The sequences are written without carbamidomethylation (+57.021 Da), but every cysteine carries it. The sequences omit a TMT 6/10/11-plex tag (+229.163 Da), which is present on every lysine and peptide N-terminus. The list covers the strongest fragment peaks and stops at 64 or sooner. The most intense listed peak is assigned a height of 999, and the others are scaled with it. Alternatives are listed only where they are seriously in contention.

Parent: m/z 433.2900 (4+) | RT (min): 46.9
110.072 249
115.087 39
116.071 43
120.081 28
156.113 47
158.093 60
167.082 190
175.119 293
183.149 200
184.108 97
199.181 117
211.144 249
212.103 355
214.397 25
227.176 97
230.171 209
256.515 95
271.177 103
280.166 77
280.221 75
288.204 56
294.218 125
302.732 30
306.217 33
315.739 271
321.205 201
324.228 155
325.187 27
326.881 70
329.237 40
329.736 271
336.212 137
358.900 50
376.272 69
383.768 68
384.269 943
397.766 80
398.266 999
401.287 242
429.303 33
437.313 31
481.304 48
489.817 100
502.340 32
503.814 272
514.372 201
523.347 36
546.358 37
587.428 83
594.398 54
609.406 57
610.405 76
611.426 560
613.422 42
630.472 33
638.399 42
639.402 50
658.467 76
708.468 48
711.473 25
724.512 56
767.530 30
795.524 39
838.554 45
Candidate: KAHPNLPILIR (0.90)
Modifications: only the fixed ones
Explained intensity: 64%
Bonds covered: 10 of 10
From protein: NADH dehydrogenase [ubiquinone] 1 alpha subcomplex subunit 2 (Ndufa2, Q9CQ75)
Taxon: Mus musculus
Residues the ladder does not order: none
Peak identities:
110.072 249 immonium H
115.087 39 ?
116.071 43 ?
120.081 28 ?
156.113 47 ?
158.093 60 y1-NH3
167.082 190 ?
175.119 293 y1
183.149 200 internal LP-CO
184.108 97 internal PN-CO
199.181 117 internal IL-CO
211.144 249 internal LP
212.103 355 internal PN
214.397 25 ?
227.176 97 internal IL
230.171 209 intact tag
256.515 95 ?
271.177 103 y2-NH3
280.166 77 ?
280.221 75 ?
288.204 56 y2
294.218 125 b1^2
302.732 30 ?
306.217 33 y5^2
315.739 271 ?
321.205 201 ?
324.228 155 internal LPI
325.187 27 internal PNL
326.881 70 ?
329.237 40 ?
329.736 271 b2^2
336.212 137 b5^3
358.900 50 ?
376.272 69 ?
383.768 68 ?
384.269 943 ?
397.766 80 ?
398.266 999 b3^2
401.287 242 y3
429.303 33 ?
437.313 31 internal LPIL
481.304 48 ?
489.817 100 ?
502.340 32 ?
503.814 272 b5^2
514.372 201 y4
523.347 36 ?
546.358 37 ?
587.428 83 b1
594.398 54 y5-NH3
609.406 57 ?
610.405 76 ?
611.426 560 y5
613.422 42 ?
630.472 33 a2
638.399 42 ?
639.402 50 ?
658.467 76 b2
708.468 48 ?
711.473 25 ?
724.512 56 y6
767.530 30 a3
795.524 39 b3
838.554 45 y7

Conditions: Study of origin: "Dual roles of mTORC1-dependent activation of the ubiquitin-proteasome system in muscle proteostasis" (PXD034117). Organism of origin: Mus musculus. Conditions of this sample: material: skeletal muscle. Cleaved with trypsin. Spectrometer: Q Exactive HF.